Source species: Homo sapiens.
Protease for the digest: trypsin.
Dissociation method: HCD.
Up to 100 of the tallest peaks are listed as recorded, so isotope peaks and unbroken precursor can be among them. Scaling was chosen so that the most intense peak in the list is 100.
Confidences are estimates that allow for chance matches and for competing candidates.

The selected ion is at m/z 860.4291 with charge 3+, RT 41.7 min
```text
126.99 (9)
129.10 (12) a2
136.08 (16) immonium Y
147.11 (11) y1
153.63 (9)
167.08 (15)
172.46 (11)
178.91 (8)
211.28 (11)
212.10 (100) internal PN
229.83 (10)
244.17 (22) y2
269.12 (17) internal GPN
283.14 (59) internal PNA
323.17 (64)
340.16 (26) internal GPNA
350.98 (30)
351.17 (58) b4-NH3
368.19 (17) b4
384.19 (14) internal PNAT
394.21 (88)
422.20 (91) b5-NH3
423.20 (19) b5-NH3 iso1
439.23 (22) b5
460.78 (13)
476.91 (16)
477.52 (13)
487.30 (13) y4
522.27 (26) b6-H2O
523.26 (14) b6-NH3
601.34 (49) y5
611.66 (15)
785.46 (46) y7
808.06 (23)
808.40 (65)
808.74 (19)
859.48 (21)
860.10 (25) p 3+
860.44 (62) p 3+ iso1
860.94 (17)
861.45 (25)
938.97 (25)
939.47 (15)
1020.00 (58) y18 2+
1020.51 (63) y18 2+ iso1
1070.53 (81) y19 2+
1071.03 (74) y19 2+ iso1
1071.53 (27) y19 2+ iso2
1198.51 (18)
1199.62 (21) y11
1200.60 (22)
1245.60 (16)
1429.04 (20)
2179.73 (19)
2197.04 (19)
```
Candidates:
1. VGPNATYNFSQSLNANDLANSRPK selected as M+1 (90%)
Mods: none | Formula: C110H172N34O38 | Theoretical neutral mass: 2577.2572 Da | Cleavages seen: 9 of 23 | From protein: Melanoma-associated antigen D1 (MAGED1, Q9Y5V3)